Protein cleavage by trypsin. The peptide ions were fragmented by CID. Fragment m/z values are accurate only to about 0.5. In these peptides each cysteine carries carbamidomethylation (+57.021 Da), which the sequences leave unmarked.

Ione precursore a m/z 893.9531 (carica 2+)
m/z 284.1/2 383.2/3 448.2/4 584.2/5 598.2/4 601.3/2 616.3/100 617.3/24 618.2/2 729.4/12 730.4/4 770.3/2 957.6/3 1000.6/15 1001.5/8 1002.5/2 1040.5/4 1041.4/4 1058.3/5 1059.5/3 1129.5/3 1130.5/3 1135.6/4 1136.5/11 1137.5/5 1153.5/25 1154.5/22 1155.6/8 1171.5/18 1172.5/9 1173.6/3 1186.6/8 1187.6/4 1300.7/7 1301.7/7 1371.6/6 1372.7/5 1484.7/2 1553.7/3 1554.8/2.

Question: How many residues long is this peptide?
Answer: 18 amino acid residues.

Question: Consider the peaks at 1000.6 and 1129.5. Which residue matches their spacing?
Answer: gap=128.9; residue=glutamate (E); residue mass=129.0

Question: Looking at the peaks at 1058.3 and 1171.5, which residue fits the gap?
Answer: Delta = 113.2; match: leucine or isoleucine (L/I) (residue mass 113.1).

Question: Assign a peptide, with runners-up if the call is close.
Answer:
#1 ACALANGELGTIPADVSK	very high, 99%

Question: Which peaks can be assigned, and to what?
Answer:
- 448.2: y4
- 584.2: b6-17
- 601.3: b6
- 616.3: y6
- 617.3: y6 iso1
- 729.4: y7
- 730.4: y7 iso1
- 770.3: b8-17
- 957.6: b10
- 1000.6: y10
- 1001.5: y10 iso1
- 1040.5: b11-18
- 1058.3: b11
- 1059.5: b11 iso1
- 1129.5: y11
- 1153.5: b12-18
- 1171.5: b12
- 1172.5: b12 iso1
- 1186.6: y12
- 1187.6: y12 iso1
- 1300.7: y13
- 1301.7: y13 iso1
- 1371.6: y14
- 1372.7: y14 iso1
- 1484.7: y15
- 1553.7: b16
- 1554.8: b16 iso1

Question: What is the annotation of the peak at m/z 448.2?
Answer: The ion y4 gives the peak at m/z 448.2; it corresponds to the last 4 residues (DVSK), charge 1+.